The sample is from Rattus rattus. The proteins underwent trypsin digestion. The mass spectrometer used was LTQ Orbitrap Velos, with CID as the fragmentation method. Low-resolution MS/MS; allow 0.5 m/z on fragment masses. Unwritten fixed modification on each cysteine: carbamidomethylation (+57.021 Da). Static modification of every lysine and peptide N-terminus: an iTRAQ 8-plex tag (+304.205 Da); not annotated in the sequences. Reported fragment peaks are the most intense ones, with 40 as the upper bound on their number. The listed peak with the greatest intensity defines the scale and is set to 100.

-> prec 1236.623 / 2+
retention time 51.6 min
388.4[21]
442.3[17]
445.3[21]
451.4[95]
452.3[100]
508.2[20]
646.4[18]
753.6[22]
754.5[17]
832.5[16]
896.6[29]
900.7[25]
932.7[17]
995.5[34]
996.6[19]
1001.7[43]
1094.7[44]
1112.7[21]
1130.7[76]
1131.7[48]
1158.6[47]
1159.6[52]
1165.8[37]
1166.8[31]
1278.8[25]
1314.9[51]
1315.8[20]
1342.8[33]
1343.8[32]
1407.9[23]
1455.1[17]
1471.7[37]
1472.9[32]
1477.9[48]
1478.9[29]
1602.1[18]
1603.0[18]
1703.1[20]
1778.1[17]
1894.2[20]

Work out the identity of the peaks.
451.4 (y1), 452.3 (b1), 753.6 (y5), 896.6 (b5), 900.7 (y6), 995.5 (b6), 996.6 (b6 iso1), 1001.7 (y7), 1112.7 (y8-H2O), 1130.7 (y8), 1131.7 (y8 iso1), 1158.6 (b7), 1314.9 (y10), 1315.8 (y10 iso1), 1342.8 (b9), 1343.8 (b9 iso1), 1471.7 (b10), 1477.9 (y11), 1478.9 (y11 iso1)

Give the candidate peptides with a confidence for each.
M(+15.99)EEGEVYAIETFGSTGK, 99%